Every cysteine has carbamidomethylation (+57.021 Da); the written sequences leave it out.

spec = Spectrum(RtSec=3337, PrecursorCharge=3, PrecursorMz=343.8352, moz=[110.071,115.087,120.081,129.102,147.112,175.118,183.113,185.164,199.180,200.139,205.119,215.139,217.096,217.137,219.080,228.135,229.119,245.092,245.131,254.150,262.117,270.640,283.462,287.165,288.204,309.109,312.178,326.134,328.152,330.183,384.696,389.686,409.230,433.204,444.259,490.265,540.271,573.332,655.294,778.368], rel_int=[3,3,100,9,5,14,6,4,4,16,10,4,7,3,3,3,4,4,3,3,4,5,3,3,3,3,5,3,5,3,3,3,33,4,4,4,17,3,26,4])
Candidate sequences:
* FNIDMPHR, probability 99%
Modifications: none
Molecular formula: C45H68N14O12S
Theoretical neutral mass: 1028.4862 Da
Intensity explained: 74%
Backbone bonds with an ion: 6 of 7
From protein: protein kinase C (Prkcd, A0A9J7F2F1)
Species: Cricetulus griseus
Residues whose order the peaks leave open: F1-N2
Identified fragments: 110.071 Imm-H; 120.081 Imm-F; 175.118 y1; 200.139 internal-NI-CO; 205.119 y3^2+; 228.135 internal-NI; 229.119 internal-ID; 245.092 b2-NH3; 262.117 b2; 270.640 y4^2+; 312.178 y2; 328.152 y5^2+; 384.696 y6^2+; 409.230 y3; 433.204 y7-NH3^2+; 540.271 y4; 655.294 y5

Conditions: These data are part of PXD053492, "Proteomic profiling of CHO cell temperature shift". The specimen is from Cricetulus griseus. Recorded for this sample: strain: CHO-K1 (monoclonal antibody producing); material: cells; medium: SFM-II; treatment: 37 °C (no shift). The digestion used trypsin. Mass spectrometer Orbitrap Eclipse, fragmentation HCD.